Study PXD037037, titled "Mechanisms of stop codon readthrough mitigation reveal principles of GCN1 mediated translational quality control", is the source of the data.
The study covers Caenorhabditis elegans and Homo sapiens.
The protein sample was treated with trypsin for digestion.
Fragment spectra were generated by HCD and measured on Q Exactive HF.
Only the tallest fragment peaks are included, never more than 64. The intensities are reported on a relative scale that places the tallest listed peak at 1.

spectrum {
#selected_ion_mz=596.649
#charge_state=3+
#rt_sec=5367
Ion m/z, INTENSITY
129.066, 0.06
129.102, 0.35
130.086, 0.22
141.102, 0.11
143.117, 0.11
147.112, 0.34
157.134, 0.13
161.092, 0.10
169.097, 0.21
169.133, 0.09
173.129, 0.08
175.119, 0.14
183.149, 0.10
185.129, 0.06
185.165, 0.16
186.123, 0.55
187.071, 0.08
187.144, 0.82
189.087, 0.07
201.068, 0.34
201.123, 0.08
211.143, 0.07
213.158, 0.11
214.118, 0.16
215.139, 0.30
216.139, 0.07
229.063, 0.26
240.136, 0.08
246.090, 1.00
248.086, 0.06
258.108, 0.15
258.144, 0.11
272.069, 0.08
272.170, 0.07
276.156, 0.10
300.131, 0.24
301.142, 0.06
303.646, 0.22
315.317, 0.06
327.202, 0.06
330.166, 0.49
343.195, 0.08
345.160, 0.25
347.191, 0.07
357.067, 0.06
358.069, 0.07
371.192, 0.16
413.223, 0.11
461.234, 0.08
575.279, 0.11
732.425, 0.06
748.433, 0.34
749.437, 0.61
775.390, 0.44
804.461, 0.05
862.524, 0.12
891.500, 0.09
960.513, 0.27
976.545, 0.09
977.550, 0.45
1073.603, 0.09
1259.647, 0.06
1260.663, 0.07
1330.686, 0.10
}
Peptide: MNVLADALK[Carbamidomethyl]SINNAEK
Confidence: 90%
Mods: carbamidomethylation on K9
Chemical formula: C75H130N22O26S
Matched intensity: 42%
Bond coverage: 12 of 15
Taxon: Homo sapiens
Precursor neutral mass: 1786.925 Da
Marked peaks:
246.090  b_2
330.166  y_3-NH3
775.390  y_7
129.102  y_1-H2O
147.112  y_1
960.513  y_8
229.063  b_2-NH3
345.160  b_3
300.131  int NNA
130.086  y_1-NH3
371.192  int LADA
258.108  int ADA
575.279  y_5
258.144  y_2-H2O
276.156  y_2
1330.686  y_12
1073.603  y_9
461.234  y_4
347.191  y_3
1259.647  y_11
327.202  int NVL